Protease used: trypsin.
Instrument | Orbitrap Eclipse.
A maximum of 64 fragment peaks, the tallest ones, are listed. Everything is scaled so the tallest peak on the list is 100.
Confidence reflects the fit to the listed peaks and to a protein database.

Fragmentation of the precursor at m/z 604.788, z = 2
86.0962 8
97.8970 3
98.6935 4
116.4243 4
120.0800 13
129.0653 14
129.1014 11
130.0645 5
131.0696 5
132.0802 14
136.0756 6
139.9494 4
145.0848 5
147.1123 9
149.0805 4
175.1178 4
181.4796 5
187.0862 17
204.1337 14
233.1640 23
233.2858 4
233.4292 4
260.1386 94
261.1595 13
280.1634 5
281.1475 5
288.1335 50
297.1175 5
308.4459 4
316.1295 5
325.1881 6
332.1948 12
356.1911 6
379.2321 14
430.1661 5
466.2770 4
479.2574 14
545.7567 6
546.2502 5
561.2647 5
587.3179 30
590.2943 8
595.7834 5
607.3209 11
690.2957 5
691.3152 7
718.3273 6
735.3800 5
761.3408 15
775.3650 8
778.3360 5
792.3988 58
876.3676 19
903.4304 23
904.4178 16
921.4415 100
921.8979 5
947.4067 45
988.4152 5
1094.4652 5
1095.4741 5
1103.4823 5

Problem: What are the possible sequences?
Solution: TWEGQQFQGK (confidence 0.99)

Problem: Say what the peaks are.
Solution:
120.0800  immonium F
129.1014  y1-H2O
147.1123  y1
204.1337  y2
260.1386  a2
288.1335  b2
316.1295  int(WE)
332.1948  y3
479.2574  y4
545.7567  y9-NH3^2+
590.2943  y5-NH3
595.7834  precursor-H2O^2+
607.3209  y5
735.3800  y6
775.3650  y7-NH3
792.3988  y7
903.4304  y8-H2O
904.4178  y8-NH3
921.4415  y8
988.4152  b8-NH3

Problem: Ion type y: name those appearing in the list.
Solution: y1, y2, y3, y4, y5, y6, y7 and y8.

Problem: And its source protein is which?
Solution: Nuclear transport factor 2 (NUTF2, P61970), residues 40 to 49.

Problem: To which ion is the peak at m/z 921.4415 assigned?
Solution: Identity of m/z 921.4415: y8 - the last 8 residues (EGQQFQGK), charge 1+.

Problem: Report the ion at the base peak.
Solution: m/z 921.4415 is identified as y8, representing the last 8 residues (EGQQFQGK), charge 1+.